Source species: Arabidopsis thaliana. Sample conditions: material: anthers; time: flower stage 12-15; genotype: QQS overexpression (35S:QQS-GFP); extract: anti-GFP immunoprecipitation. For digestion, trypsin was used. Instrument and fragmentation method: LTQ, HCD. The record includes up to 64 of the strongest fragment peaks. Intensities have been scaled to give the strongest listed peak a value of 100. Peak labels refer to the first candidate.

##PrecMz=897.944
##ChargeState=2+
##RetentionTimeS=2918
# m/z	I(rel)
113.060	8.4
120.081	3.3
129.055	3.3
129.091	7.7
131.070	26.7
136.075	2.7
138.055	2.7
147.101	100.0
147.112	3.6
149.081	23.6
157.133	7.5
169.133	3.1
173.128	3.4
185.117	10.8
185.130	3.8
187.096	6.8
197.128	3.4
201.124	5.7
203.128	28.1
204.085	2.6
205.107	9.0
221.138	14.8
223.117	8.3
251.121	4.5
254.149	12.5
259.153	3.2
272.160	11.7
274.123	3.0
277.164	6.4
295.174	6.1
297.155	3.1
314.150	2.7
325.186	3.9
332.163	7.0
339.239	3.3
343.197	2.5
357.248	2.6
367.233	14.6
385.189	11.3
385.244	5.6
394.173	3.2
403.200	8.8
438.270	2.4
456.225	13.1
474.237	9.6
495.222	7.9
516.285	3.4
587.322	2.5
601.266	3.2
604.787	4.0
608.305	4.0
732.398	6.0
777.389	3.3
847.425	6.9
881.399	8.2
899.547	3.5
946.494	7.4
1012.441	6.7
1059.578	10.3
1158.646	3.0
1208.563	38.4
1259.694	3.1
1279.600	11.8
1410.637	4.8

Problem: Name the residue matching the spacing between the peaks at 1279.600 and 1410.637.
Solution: The observed gap, 131.037, agrees with the residue mass of methionine (M), 131.040.

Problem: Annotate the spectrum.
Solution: 147.112: y1; 157.133: a2; 185.130: b2; 254.149: b3-H2O; 272.160: b3; 314.150: internal-SLM-H2O; 332.163: internal-SLM; 357.248: a4; 367.233: b4-H2O; 385.189: internal-PVMG; 385.244: b4; 394.173: y3; 403.200: internal-SLMA; 495.222: y4; 516.285: b5; 587.322: b6; 601.266: internal-PVMGSE; 604.787: y11++; 608.305: y5; 881.399: y8; 1012.441: y9; 1208.563: y11; 1279.600: y12; 1410.637: y13

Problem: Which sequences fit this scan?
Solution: AISLMAPVMGSEITC(cam)SK (prob. 0.99)

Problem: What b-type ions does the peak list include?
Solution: b2, b3, b4, b5 and b6.

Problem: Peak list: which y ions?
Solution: y1, y3, y4, y5, y8, y9, y11, y12 and y13.